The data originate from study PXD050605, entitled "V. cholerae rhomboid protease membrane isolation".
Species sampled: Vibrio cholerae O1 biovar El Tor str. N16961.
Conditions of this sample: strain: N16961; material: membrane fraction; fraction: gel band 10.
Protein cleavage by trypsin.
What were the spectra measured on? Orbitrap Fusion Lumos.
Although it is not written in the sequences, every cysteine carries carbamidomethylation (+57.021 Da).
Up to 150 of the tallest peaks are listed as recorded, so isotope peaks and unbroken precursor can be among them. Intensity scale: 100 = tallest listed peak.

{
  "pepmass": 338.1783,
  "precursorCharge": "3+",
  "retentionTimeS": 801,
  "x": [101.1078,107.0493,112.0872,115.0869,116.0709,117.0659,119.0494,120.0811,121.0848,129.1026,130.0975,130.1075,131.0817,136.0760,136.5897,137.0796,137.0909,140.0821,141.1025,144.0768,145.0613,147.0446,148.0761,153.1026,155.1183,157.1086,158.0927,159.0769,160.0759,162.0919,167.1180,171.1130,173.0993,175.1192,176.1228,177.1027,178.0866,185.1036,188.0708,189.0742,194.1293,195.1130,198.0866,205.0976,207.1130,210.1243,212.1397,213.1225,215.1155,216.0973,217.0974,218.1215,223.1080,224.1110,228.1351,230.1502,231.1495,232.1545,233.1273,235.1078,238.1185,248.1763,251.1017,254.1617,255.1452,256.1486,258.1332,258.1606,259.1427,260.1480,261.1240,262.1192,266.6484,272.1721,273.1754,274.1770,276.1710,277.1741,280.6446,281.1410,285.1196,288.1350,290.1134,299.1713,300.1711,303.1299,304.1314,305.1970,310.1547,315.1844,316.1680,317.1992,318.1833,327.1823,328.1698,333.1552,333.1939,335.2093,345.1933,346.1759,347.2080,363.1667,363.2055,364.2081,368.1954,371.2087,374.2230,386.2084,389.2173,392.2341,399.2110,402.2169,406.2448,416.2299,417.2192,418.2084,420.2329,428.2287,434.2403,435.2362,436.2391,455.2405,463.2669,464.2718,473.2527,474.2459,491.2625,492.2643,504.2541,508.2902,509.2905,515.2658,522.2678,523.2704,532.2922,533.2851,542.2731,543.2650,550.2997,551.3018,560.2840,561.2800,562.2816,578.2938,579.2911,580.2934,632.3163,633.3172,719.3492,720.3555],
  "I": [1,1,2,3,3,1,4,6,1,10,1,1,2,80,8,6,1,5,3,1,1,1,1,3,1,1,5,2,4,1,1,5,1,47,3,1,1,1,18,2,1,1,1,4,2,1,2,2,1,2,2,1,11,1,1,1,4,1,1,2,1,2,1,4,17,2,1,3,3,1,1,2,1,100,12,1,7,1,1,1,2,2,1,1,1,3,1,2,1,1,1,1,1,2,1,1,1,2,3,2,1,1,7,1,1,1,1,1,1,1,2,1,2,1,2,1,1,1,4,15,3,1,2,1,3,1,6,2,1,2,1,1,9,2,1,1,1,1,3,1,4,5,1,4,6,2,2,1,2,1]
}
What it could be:
  FGKTM(ox)VSAR | moderate, 80%
Fragment assignments:
ion	m/z
y(1)+	175.1192
imm. F	120.0811
y(5)+	579.2911
y(1)-NH3+	158.0927
y(5)-H2O+	561.2800
b(4)+	434.2403
b(2)+	205.0976
y(1)+ 13C	176.1228
a(4)+	406.2448
imm. R-NH3	112.0872
y(5)+ 13C	580.2934
a(3)+	305.1970
y(1)-H2O+	157.1086
a(2)+	177.1027
y(5)-H2O++	281.1410
y(5)-H2O+ 13C	562.2816
imm. K	101.1078
b(4)-H2O+	416.2299
b(3)+	333.1939
b(3)-H2O+	315.1844
b(3)-NH3+	316.1680
imm. F 13C	121.0848